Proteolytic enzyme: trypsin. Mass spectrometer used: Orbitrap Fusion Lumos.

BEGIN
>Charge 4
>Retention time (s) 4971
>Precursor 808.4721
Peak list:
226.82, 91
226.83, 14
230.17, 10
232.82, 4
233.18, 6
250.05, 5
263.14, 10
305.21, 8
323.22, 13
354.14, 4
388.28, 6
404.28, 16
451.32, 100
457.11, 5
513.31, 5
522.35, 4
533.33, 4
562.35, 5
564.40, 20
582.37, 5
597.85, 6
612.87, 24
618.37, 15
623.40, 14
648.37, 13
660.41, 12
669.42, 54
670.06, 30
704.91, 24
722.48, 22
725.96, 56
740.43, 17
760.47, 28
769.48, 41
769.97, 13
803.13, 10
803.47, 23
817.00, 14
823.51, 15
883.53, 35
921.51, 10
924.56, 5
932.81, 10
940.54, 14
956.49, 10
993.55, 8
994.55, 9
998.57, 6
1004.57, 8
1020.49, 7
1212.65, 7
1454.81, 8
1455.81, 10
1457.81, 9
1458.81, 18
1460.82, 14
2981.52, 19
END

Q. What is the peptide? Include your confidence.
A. [TMTpro]-K[TMTpro]LSEGTLLSLDNQIDATTGTIK[TMTpro] (confidence 0.99)

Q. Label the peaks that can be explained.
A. tag ion at 305.21; y1 at 451.32; b5^2+ at 562.35; y2 at 564.40; b6^2+ at 612.87; b7-H2O^2+ at 660.41; b7^2+ at 669.42; y4 at 722.48; b8^2+ at 725.96; b9-H2O^2+ at 760.47; b9^2+ at 769.48; b10-H2O^2+ at 817.00; y5 at 823.51; b11^2+ at 883.53; y6 at 924.56; b12^2+ at 940.54; b13^2+ at 1004.57

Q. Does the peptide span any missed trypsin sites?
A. Count: 1. Location: after K1.